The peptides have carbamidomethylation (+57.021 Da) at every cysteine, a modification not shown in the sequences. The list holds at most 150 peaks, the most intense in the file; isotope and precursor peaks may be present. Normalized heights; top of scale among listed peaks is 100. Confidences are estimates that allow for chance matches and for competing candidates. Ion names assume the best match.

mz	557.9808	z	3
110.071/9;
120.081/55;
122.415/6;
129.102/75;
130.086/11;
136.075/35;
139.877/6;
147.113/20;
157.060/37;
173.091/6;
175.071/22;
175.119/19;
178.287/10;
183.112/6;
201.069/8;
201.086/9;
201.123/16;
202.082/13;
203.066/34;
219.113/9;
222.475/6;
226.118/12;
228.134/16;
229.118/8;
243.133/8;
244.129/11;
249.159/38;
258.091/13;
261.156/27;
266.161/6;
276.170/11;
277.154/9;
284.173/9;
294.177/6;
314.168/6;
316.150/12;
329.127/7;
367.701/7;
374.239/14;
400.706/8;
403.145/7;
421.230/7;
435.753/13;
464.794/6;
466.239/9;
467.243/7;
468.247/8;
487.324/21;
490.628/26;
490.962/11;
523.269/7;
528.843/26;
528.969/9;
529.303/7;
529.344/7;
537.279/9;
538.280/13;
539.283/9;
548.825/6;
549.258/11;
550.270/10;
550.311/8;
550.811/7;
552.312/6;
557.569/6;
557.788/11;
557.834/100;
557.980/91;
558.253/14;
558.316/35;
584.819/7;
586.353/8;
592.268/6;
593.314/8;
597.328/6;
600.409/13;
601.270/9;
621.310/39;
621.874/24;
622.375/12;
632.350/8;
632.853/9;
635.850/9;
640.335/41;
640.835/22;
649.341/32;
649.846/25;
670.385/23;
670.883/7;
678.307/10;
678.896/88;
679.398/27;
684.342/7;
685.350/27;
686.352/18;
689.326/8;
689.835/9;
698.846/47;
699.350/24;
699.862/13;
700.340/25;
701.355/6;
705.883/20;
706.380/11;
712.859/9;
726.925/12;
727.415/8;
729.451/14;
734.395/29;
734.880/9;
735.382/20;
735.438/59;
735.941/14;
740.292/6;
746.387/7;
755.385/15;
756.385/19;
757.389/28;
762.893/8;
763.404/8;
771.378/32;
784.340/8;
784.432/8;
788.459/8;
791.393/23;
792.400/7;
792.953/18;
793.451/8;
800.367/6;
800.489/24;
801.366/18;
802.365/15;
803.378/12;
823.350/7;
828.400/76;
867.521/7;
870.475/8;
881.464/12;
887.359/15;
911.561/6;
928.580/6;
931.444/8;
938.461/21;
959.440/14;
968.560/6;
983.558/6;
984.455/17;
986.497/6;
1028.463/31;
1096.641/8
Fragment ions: 557.980 is parent+++; 678.896 is y12++; 129.102 is y1-H2O; 735.438 is y13++; 558.316 is parent+++ 13C; 203.066 is b2; 679.398 is y12++ 13C; 261.156 is y2; 528.843 is y9++; 490.628 is y13+++; 800.489 is y7; 621.874 is y11++; 670.385 is y12-NH3++; 175.071 is a2; 487.324 is y4; 147.113 is y1; 792.953 is y14++; 374.239 is y3; 729.451 is y6; 735.941 is y13++ 13C; 600.409 is y5; 726.925 is y13-NH3++; 622.375 is y11++ 13C; 316.150 is b3; 130.086 is y1-NH3; 244.129 is y2-NH3; 490.962 is y13+++ 13C; 528.969 is y14+++; 593.314 is b11++; 586.353 is y10++; 784.432 is y14-NH3++; 793.451 is y14++ 13C; 529.303 is y14+++ 13C; 670.883 is y12-NH3++ 13C; 529.344 is y9++ 13C; 464.794 is y8++; 928.580 is y8; 911.561 is y8-NH3; 314.168 is int. AEI
Sequence: SDLNADKKAEILINK
Est. probability: 99%
Elemental formula: C72H126N20O25; Calculated monoisotopic mass: 1670.9203 Da; Matched intensity: 34%; Bonds covered: 14 of 14; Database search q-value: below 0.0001; Protein: Microtubule-associated tumor suppressor 1 (MTUS1, Q9ULD2); Location: 559-573; Neutral mass: 1670.921 Da

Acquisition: The analysed material came from Homo sapiens. The digesting enzyme was trypsin. The spectra come from Orbitrap Fusion Lumos, and fragmentation was by HCD.